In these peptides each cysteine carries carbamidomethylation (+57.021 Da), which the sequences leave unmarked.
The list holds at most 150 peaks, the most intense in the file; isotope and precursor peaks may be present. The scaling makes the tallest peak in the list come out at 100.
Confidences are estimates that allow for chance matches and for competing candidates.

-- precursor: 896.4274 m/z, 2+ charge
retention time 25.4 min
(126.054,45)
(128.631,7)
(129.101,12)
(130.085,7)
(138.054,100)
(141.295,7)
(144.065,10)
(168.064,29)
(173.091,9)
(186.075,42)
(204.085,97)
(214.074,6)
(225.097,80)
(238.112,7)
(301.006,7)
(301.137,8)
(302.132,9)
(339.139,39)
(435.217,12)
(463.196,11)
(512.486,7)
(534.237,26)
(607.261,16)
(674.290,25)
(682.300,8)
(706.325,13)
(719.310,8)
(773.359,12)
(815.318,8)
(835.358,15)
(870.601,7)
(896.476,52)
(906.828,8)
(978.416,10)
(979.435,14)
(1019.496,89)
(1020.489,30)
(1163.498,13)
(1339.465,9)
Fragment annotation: [(129.101, "y1-H2O"), (130.085, "y1-NH3"), (225.097, "b2"), (339.139, "b3"), (435.217, "y4"), (607.261, "y6"), (674.290, "b6"), (773.359, "b7"), (1019.496, "y10")]
Suggested sequence: SHNYTAVPTTIGDSNSK (confidence 0.90)
Elemental formula: C75H118N22O29; Calculated monoisotopic mass: 1790.8435 Da; Mass error: -1.8 ppm; Share of listed intensity explained: 32%; Cleavages seen: 6 of 16; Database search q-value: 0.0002; Protein match: 1,3-beta-glucan synthase (BGS1, B7FQP6); Protein's organism: Phaeodactylum tricornutum; Precursor neutral mass: 1790.840 Da; Order not fixed by the main ion series: S1-H2, Y4-A6, P8-I11, G12-D13, S14-K17

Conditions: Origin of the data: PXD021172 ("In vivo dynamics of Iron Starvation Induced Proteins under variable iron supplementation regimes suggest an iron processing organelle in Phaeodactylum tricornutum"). The sample originates from Phaeodactylum tricornutum. Conditions of this sample: material: cells. Digestion enzyme: trypsin. The spectra were recorded on Q Exactive Plus.